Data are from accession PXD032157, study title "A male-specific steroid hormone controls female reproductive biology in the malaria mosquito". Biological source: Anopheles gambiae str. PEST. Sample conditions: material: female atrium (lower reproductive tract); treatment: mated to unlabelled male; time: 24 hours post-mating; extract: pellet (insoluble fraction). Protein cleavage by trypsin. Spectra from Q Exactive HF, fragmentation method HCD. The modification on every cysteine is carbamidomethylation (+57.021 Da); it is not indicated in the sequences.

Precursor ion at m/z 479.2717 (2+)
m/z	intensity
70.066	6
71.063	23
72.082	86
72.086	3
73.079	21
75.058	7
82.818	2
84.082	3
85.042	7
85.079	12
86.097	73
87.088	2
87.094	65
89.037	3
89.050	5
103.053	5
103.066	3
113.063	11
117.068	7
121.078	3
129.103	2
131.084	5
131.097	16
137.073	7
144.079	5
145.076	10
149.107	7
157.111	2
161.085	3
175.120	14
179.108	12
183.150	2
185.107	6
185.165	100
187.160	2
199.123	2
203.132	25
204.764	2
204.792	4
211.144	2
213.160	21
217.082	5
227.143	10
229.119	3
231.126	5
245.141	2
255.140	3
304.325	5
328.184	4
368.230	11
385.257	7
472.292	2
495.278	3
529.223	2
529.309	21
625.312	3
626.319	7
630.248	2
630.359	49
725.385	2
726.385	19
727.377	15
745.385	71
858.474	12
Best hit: VLDTGSPIR (0.99)
Modifications: none | Precursor error: -0.3 ppm | Intensity explained: 59% | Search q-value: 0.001 | Precursor neutral mass: 956.529 Da | Residues whose order the peaks leave open: P7-I8
Peak identities:
y1 175.120
y3 385.257
y4 472.292
y5 529.309
y6 630.359
y7 745.385
y8 858.474
b2 213.160
b3 328.184
y3-17 368.230
y7-18 727.377
a2 185.165
internal-PI-28 183.150
internal-PI 211.144
internal-DT 217.082
internal-LD 229.119
immonium P 70.066
immonium V 72.082
immonium L/I 86.097